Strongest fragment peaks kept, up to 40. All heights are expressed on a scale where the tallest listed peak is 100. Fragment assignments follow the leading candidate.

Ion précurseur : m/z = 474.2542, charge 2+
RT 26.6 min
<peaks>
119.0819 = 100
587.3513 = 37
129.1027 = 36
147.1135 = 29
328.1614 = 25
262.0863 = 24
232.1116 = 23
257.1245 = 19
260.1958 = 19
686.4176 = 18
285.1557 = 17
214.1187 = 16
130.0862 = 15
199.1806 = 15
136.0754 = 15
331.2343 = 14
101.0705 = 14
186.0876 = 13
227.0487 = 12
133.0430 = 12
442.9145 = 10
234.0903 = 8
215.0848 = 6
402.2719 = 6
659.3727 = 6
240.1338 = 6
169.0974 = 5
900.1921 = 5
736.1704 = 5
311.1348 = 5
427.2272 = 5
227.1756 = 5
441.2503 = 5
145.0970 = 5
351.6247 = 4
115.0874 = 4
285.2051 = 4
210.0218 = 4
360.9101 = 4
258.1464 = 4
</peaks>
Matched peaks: 147.11 -> y1; 260.20 -> y2; 331.23 -> y3; 402.27 -> y4; 587.35 -> y6; 686.42 -> y7; 262.09 -> b2; 129.10 -> y1-H2O; 130.09 -> y1-NH3; 234.09 -> a2; 214.12 -> int AAA; 257.12 -> int NAA; 285.16 -> int VNA; 328.16 -> int NAAA; 133.04 -> C(cam) immonium
Proposed sequence: TC[+57.0215]VNAAALK, 99%
PTMs: carbamidomethylation on C2
Precursor error: +3.4 ppm
Share of listed intensity explained: 51%
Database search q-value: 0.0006
From protein: NusG domain-containing protein (HMPREF9195_01886, A0AA87NQ00)
Protein positions: 88-96
Precursor neutral mass: 946.494 Da

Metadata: Proteolysis: trypsin. Run on Q Exactive.